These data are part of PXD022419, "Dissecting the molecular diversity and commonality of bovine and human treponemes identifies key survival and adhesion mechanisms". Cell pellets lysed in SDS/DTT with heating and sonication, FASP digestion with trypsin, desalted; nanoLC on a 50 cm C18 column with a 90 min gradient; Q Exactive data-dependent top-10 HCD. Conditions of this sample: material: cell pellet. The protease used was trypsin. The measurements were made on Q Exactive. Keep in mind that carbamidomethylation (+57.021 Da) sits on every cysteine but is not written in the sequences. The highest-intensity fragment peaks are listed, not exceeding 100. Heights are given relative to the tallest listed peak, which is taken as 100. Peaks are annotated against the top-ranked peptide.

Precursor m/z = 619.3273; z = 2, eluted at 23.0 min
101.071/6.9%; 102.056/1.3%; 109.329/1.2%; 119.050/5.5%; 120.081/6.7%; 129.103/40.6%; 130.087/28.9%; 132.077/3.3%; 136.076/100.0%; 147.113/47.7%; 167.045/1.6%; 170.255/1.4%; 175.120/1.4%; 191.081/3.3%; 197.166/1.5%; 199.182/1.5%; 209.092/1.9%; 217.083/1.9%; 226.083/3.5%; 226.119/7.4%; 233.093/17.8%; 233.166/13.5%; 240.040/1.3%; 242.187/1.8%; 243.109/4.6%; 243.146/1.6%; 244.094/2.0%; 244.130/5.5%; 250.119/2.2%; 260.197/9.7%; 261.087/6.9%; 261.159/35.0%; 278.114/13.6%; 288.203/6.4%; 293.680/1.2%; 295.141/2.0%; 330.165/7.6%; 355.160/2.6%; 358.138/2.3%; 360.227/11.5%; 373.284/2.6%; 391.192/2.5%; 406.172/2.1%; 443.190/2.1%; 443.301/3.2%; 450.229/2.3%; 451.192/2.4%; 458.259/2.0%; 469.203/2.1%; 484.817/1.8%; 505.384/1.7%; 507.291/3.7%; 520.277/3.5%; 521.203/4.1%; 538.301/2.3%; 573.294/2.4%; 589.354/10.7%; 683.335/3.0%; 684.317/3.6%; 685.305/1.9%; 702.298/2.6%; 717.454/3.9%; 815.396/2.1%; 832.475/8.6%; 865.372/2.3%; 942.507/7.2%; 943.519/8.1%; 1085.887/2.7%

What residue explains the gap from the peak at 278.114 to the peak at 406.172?
A residue mass of 128.059, that of glutamine (Q), matches the observed gap of 128.058.

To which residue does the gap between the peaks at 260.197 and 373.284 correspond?
Here the gap is 113.087, a match for leucine or isoleucine (L/I) with its residue mass of 113.084.

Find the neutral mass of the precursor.
Neutral mass = 2 × (m/z − 1.00728) = 1236.640 Da.

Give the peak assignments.
y1: 147.113
y2: 260.197
y3: 373.284
y5: 589.354
y6: 717.454
y7: 832.475
b2: 278.114
b3: 406.172
b4: 521.203
b7: 865.372
y1-H2O: 129.103
y1-NH3: 130.087
y2-H2O: 242.187
y8-NH3: 943.519
b2-NH3: 261.087
a2: 250.119
internal SE: 217.083
internal NQ: 243.109
internal QD: 244.094
internal DK: 244.130
internal SEL: 330.165
internal NQD: 358.138
internal KSEL: 458.259
imm Q: 101.071
imm E: 102.056
imm Y: 136.076

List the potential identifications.
YNQDKSELIK (0.99)

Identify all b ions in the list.
b2, b3, b4 and b7.

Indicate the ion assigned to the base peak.
m/z 136.076 is assigned as imm Y, that is, the immonium ion of tyrosine.